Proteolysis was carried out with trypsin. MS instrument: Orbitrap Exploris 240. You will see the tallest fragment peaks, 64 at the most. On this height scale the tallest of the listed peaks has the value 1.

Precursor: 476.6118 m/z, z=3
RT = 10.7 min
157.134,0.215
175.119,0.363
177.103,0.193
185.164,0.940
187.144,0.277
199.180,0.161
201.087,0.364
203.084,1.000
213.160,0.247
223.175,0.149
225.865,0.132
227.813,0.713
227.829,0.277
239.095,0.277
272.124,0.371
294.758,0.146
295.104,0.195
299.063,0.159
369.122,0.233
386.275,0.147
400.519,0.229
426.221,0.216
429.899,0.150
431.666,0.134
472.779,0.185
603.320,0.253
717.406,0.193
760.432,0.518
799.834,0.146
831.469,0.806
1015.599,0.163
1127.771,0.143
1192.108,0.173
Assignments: a2+ 185.164; y7+ 831.469; y6+ 760.432; internal-AEA 272.124; y1+ 175.119; b2+ 213.160; y8++ 472.779; y9+ 1015.599
Possible peptides:
* LVAEAIASQLEKR (0.99)
Elemental formula: C62H110N18O20
Error: -0.6 ppm
Share of listed intensity explained: 36%
Bonds covered: 6 of 12
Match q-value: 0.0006
Observed mass: 1426.814 Da
Residues the ladder does not order: L1-V2, A3-E4, S8-K12